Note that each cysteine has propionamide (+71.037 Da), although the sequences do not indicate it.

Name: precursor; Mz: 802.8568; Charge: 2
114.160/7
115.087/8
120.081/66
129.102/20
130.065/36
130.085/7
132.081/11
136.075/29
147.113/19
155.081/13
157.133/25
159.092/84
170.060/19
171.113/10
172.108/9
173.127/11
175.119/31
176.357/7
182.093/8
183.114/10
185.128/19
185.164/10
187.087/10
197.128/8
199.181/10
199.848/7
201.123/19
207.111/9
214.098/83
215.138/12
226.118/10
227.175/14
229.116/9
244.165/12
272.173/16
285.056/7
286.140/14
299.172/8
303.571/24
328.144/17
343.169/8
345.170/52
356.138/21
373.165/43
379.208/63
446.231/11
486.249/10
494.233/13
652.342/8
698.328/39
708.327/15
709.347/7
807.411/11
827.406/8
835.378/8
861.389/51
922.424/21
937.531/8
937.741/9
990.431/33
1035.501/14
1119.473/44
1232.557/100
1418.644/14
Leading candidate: WWLEEYGFDGFR (prob. 90%)
PTMs: none; Precursor error: -6.6 ppm; Share of listed intensity explained: 50%; Backbone bonds with an ion: 9 of 11; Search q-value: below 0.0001; Measured neutral mass: 1603.699 Da; Residues the ladder does not order: G7-F8, G10-F11
Explained peaks: 1232.557 y10 | 159.092 imm(W) | 120.081 imm(F) | 379.208 y3 | 345.170 a2 | 861.389 y7 | 1119.473 y9 | 373.165 b2 | 698.328 y6 | 990.431 y8 | 175.119 y1 | 136.075 imm(Y) | 1418.644 y11 | 494.233 y4 | 486.249 b3

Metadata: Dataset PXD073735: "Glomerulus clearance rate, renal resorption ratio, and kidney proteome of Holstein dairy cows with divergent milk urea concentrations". Sample origin: Bos taurus. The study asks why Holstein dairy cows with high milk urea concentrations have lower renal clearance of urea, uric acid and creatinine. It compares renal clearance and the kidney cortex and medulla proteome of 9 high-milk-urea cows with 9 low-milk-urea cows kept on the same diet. Sample conditions: strain: German Holstein; material: kidney cortex and medulla; medium: total mixed ration, 15% crude protein. Proteolytic enzyme: trypsin. Note that the instrument was Q Exactive HF.